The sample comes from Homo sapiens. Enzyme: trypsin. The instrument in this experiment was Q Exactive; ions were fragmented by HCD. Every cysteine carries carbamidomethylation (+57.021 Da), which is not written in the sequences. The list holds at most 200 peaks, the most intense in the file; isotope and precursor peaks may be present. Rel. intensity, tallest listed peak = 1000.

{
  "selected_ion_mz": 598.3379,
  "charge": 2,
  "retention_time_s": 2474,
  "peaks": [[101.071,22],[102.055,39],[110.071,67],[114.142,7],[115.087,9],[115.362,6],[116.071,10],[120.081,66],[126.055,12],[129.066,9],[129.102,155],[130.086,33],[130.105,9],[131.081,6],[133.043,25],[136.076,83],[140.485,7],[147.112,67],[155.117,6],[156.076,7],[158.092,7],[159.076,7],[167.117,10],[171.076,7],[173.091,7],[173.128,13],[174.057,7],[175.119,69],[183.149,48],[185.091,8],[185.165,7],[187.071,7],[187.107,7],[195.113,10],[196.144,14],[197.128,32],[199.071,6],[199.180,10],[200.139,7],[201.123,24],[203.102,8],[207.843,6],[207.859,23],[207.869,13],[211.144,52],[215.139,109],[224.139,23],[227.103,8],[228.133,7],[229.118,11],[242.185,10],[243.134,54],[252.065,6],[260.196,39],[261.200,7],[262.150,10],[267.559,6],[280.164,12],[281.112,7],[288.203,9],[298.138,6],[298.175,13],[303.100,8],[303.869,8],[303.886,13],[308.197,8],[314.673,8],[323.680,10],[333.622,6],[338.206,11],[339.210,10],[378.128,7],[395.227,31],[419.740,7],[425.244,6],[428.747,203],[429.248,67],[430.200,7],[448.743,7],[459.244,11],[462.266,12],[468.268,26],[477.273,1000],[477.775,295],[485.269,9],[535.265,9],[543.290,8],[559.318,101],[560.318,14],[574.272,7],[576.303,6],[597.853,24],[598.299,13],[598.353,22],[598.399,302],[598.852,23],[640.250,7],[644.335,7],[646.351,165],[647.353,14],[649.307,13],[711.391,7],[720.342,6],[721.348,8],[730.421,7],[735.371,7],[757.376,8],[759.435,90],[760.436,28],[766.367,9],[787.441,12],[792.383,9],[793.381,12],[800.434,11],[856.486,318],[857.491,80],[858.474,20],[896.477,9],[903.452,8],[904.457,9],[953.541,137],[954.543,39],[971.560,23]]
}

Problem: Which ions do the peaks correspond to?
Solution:
175.119  y1 +R
262.150  y2 +S
462.266  y4 +SL
559.318  y5 +P
280.164  y5²⁺
646.351  y6 +S
323.680  y6²⁺
759.435  y7 +L
856.486  y8 +P
428.747  y8²⁺
953.541  y9 +P
477.273  y9²⁺
243.134  b2 +EL
158.092  y1-NH3
314.673  y6-H2O²⁺
419.740  y8-H2O²⁺
468.268  y9-H2O²⁺
102.055  a1
215.139  a2
167.117  internal PP-CO
173.128  internal LS-CO
183.149  internal LP-CO
185.091  internal SP
195.113  internal PP
201.123  internal LS
211.144  internal LP
298.175  internal PLS
308.197  internal LPP
395.227  internal PPLS
429.248  y8²⁺+i
477.775  y9²⁺+i
560.318  y5+i
647.353  y6+i
760.436  y7+i
857.491  y8+i
954.543  y9+i

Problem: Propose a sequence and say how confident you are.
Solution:
1) ELPPLSPSLSR, 0.99